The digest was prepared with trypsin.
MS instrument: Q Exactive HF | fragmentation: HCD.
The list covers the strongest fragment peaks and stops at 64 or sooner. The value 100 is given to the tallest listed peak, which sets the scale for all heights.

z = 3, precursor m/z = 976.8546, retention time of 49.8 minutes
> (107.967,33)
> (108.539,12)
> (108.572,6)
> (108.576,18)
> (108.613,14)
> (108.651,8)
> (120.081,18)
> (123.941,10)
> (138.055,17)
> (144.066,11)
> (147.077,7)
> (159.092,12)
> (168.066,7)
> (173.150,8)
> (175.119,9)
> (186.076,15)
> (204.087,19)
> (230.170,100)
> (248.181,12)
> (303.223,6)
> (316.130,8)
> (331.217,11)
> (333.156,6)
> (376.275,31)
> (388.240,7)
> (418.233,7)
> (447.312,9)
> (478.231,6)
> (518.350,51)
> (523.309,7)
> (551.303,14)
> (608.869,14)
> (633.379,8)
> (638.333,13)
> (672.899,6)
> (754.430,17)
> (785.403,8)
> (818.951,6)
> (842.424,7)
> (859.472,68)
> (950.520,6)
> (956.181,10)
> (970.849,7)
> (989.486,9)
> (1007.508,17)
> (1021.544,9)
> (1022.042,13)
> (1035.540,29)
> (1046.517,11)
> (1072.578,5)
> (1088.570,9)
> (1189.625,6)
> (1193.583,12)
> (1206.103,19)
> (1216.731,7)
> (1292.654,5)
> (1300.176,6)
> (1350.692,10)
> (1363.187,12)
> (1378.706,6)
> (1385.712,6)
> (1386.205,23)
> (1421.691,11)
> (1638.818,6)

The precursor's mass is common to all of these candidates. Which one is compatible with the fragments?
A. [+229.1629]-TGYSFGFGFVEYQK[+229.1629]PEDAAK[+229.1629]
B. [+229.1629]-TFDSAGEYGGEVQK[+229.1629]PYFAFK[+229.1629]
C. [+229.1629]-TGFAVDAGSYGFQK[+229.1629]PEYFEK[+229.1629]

Candidate A. Totals of matched b and y ions: 25 for A, 2 for B and 4 for C.

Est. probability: 99%
Marked peaks: 230.170: whole tag; 859.472: y6; 518.350: y3; 376.275: y1; 1035.540: b14^2; 1206.103: b17^2; 120.081: immonium F; 754.430: y9^2; 551.303: b3; 608.869: y7^2; 638.333: b4; 1193.583: b9; 1421.691: b11; 1046.517: b8; 331.217: b1; 989.486: b7; 447.312: y2; 785.403: b5; 633.379: y4; 842.424: b6; 523.309: a3; 1216.731: y7; 388.240: b2; 970.849: precursor-H2O^3; 303.223: a1; 1189.625: y17^2; 818.951: y10^2; 672.899: y8^2; 1292.654: b10; 1072.578: y15^2